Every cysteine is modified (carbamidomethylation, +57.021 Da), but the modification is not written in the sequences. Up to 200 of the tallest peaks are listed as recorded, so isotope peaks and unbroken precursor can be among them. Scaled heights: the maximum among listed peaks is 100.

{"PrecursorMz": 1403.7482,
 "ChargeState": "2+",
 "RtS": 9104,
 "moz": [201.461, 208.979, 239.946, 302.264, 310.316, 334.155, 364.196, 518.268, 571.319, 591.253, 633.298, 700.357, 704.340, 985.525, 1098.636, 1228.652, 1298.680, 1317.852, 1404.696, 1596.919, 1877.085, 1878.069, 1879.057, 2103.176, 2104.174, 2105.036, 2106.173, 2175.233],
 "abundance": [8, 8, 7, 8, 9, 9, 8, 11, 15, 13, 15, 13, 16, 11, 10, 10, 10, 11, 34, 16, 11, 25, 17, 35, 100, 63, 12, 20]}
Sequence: FWADLAPEPLAALLAELATLEPDALR (confidence 90%)
Mods: none | Matched intensity: 30% | Bonds covered: 9 of 25 | Stretches of unproven order: F1-W2, A3-L5, P7-E8, P9-L14, A15-E16, A18-L20, P22-R26
What each peak is:
334.155 → b2
571.319 → y5
633.298 → b5
700.357 → y6
704.340 → b6
985.525 → y9
1098.636 → y10
1228.652 → y24-NH3++
1298.680 → y12
1877.085 → y18
2103.176 → y20

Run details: Organism: Cricetulus griseus. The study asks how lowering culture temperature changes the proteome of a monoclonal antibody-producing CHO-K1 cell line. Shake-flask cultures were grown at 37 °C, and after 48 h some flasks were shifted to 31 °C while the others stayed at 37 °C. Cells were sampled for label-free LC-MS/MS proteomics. Experimental condition: strain: CHO-K1 (monoclonal antibody producing); material: cells; medium: SFM-II; treatment: temperature shift to 31 °C. Enzymatic digestion was performed using trypsin. These are HCD spectra acquired on Orbitrap Eclipse.